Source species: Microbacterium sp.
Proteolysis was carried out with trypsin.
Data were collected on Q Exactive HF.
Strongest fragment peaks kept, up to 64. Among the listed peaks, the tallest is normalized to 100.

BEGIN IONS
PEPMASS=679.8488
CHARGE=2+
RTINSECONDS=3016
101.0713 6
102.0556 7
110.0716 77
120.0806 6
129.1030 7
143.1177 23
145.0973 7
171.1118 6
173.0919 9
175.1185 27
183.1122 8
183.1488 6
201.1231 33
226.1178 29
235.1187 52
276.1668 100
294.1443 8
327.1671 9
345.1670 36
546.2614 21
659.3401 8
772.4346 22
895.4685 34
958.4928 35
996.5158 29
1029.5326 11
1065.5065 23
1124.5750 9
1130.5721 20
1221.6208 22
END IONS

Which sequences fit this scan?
{"HPQTPLFFDTR": 0.99}

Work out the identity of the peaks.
[(101.0713, "immonium Q"), (110.0716, "immonium H"), (120.0806, "immonium F"), (175.1185, "y1"), (226.1178, "int PQ"), (235.1187, "b2"), (276.1668, "y2"), (327.1671, "int PQT"), (345.1670, "b3-H2O"), (895.4685, "y7"), (996.5158, "y8"), (1065.5065, "b9-H2O"), (1124.5750, "y9"), (1221.6208, "y10")]